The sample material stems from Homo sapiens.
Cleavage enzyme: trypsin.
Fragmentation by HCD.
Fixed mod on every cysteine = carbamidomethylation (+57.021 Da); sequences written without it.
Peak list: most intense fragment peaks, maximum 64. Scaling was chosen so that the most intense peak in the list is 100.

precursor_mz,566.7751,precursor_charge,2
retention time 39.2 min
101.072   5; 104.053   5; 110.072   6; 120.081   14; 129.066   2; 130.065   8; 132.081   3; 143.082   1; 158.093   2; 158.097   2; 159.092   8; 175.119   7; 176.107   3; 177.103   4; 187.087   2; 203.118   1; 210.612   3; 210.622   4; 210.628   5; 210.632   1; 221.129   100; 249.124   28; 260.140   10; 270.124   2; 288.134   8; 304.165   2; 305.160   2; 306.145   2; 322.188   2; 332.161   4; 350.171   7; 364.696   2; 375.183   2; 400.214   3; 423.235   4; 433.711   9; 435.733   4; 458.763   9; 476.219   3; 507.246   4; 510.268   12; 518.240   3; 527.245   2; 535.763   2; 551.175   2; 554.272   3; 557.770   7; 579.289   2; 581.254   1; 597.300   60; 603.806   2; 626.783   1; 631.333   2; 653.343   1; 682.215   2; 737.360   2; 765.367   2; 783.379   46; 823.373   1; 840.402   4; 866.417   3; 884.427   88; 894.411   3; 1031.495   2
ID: TFTWSSTFR
ID confidence: 0.99
Elemental formula: C53H73N13O15; Theoretical neutral mass: 1131.5349 Da; Error: +0.7 ppm; Taxon: Homo sapiens; Measured neutral mass: 1131.536 Da; Order not shown by the fragments: none
Annotated peaks: 120.081 Imm-F | 158.093 y1-NH3 | 159.092 Imm-W | 175.119 y1 | 221.129 a2 | 249.124 b2 | 260.140 internal-TW-CO | 270.124 internal-TW-H2O | 288.134 internal-TW | 305.160 y2-NH3 | 322.188 y2 | 332.161 b3-H2O | 350.171 b3 | 423.235 y3 | 433.711 y7-H2O^2+ | 507.246 y8-H2O^2+ | 510.268 y4 | 518.240 b4-H2O | 557.770 prec-H2O^2+ | 579.289 y5-H2O | 597.300 y5 | 765.367 y6-H2O | 783.379 y6 | 866.417 y7-H2O | 884.427 y7 | 1031.495 y8